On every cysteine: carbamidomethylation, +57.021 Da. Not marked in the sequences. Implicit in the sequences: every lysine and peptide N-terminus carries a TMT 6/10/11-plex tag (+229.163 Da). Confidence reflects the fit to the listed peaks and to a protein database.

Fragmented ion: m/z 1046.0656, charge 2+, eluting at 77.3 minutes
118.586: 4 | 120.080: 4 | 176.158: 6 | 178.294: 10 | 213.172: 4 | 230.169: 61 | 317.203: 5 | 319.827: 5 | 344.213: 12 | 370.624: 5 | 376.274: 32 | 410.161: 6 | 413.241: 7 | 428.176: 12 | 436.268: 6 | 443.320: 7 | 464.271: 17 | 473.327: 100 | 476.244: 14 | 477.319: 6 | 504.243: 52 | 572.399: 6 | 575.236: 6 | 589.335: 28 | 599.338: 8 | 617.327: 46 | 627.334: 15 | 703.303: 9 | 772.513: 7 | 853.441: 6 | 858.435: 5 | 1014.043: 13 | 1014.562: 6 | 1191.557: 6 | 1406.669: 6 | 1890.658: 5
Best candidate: NCIPGSADFQSLVPK
Assignment confidence: very strong
Modified residues: only the fixed ones; Elemental formula: C87[13C]8H153N21[15N]2O27S; Mass error: -3.3 ppm; Matched intensity: 72%; Bond coverage: 10 of 14; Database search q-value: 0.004; Stretches of unproven order: P4-S6, A7-F9
Peak annotations: 473.33 y2; 230.17 tag ion; 504.24 b2; 617.33 b3; 376.27 y1; 589.34 a3; 476.24 a2; 428.18 int PGSAD; 344.21 b1; 772.51 y5; 1191.56 b9; 1406.67 b11; 572.40 y3; 858.44 b6; 120.08 F immonium

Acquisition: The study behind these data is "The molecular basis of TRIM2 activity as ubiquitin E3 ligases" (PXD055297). Species listed for the study: Homo sapiens and Mus musculus. Sample conditions: method: TMT isobaric labelling, high pH reversed-phase fractionation, nanoLC-MS/MS DDA; fraction: fraction 3. Peptides were produced with trypsin as the protease. Fragment ions were generated by HCD.